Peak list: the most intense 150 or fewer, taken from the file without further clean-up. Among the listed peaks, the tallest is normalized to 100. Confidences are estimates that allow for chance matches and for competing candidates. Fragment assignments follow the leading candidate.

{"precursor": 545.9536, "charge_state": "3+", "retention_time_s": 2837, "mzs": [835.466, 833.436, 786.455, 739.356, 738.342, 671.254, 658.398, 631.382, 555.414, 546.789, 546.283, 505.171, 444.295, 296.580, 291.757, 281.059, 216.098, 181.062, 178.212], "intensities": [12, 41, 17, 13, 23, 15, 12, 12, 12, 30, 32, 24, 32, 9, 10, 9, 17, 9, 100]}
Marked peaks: 444.295 [y4]; 835.466 [y7 +EYV]; 216.098 [b2 +SQ]
Peptide call: SQQSAGK[+114.0429]EYVGIVR
Probability correct: 0.60
Lower-ranked matches: another sequence or form 0.40
Measured neutral mass: 1634.839 Da

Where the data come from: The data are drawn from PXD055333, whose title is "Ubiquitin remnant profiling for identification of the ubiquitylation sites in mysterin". Derived from Homo sapiens. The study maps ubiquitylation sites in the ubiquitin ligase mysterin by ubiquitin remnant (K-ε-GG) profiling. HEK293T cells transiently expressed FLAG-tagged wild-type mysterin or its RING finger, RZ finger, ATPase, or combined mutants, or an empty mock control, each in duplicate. Sample details: strain: HEK293T; material: cells; genotype: mysterin RING finger mutant (H4014N) overexpression; extract: K-ε-GG ubiquitin remnant peptide enrichment. The digestion used trypsin. Fragmentation was carried out by HCD, with Orbitrap Fusion Lumos as the instrument.